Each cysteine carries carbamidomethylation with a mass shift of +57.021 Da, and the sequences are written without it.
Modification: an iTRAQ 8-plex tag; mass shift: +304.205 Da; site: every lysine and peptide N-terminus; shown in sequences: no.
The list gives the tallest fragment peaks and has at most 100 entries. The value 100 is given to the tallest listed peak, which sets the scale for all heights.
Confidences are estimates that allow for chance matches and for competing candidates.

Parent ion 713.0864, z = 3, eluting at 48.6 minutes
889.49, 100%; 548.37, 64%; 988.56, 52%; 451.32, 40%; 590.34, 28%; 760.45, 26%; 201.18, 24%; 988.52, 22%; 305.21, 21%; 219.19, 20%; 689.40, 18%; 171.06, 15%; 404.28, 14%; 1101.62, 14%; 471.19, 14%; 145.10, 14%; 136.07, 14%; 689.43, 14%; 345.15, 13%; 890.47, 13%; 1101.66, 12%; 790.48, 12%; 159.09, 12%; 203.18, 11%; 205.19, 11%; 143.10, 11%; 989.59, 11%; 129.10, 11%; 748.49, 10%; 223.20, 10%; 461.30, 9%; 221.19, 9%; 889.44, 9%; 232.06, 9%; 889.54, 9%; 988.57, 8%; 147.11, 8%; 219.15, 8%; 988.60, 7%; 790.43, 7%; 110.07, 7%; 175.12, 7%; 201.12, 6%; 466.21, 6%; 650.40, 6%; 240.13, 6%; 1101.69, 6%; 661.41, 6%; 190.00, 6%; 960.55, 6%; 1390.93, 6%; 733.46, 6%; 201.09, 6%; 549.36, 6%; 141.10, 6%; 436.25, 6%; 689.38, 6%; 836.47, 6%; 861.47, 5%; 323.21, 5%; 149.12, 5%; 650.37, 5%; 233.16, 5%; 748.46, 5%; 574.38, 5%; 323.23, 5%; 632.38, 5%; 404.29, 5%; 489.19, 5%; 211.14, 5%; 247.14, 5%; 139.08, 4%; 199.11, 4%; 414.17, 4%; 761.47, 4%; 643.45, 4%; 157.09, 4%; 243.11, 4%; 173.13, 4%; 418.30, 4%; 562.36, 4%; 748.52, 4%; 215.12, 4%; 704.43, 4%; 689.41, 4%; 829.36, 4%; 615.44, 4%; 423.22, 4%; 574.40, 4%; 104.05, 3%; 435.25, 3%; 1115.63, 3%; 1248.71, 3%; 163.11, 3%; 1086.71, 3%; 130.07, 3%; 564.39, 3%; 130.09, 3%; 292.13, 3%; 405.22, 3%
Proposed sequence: VGEVAEVIFVGANPK
Est. probability: 99%
Chemical formula: C84[13C]14H161N23[15N]2O27
Calculated monoisotopic mass: 2136.2404 Da
Intensity explained: 43%
Bond coverage: 13 of 14
Taxon: Felis catus
Neutral mass: 2136.237 Da
Order not shown by the fragments: A12-N13
Peak annotations: 243.11 -> int GAN; 305.21 -> whole tag; 404.28 -> b1; 451.32 -> y1; 461.30 -> b2; 548.37 -> y2; 562.36 -> a3; 590.34 -> b3; 661.41 -> a4; 689.40 -> y10^2+; 689.41 -> b4; 733.46 -> y4; 760.45 -> b5; 790.48 -> y5; 889.49 -> b6; 889.54 -> y6; 988.56 -> b7; 1101.66 -> b8; 1248.71 -> b9

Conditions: organism=Felis catus. Sample conditions: time: 7 days post-infection. Digest: trypsin. MS instrument: TripleTOF 5600.